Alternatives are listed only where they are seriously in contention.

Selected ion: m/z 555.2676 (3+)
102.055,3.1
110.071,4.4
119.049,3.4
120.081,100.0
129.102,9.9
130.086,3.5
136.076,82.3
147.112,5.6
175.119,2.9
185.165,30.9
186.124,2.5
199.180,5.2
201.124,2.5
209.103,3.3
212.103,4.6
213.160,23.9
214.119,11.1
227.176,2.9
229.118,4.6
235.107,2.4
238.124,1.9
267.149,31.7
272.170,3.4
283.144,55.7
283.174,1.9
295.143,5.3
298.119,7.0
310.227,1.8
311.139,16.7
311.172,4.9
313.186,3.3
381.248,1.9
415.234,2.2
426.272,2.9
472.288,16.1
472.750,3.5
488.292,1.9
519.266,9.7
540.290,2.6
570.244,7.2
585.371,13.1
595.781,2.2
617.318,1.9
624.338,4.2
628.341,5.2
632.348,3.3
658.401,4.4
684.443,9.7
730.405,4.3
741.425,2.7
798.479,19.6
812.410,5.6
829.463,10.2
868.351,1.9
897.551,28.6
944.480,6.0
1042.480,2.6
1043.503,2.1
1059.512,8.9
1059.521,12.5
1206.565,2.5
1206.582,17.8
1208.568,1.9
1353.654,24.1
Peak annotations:
y1 +K: 147.112
y4 +RAN: 488.292
y6 +GL: 658.401
y8 +GN: 829.463
y8++: 415.234
y9 +D: 944.480
y9++: 472.750
y10 +D: 1059.521
y11 +F: 1206.582
y12 +F: 1353.654
b2 +YF: 311.139
y1-H2O: 129.102
y1-NH3: 130.086
y10-NH3: 1042.480
a2: 283.144
FF-CO internal: 267.149
FF internal: 295.143
immonium F: 120.081
immonium Y: 136.076
Suggested sequence: YFFFDDGNGLRANK (confidence 99%)
Modified residues: none | Elemental formula: C77H106N20O22 | Calculated monoisotopic mass: 1662.7791 Da | Precursor error: +1.1 ppm | Intensity explained: 58% | Backbone bonds with an ion: 8 of 13 | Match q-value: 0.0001 | Protein's organism: Danio rerio | Observed mass: 1662.781 Da | Order taken from the database: Y1-F2, G7-N8, G9-L10, R11-N13

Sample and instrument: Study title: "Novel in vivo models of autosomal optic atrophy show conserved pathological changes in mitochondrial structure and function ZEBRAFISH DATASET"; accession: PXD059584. The material is from Danio rerio. The sample: material: larval heads. Digestion was done with trypsin. Instrument for these spectra: Q Exactive. Fragments with a clear isotope pattern were recalculated as singly charged ions.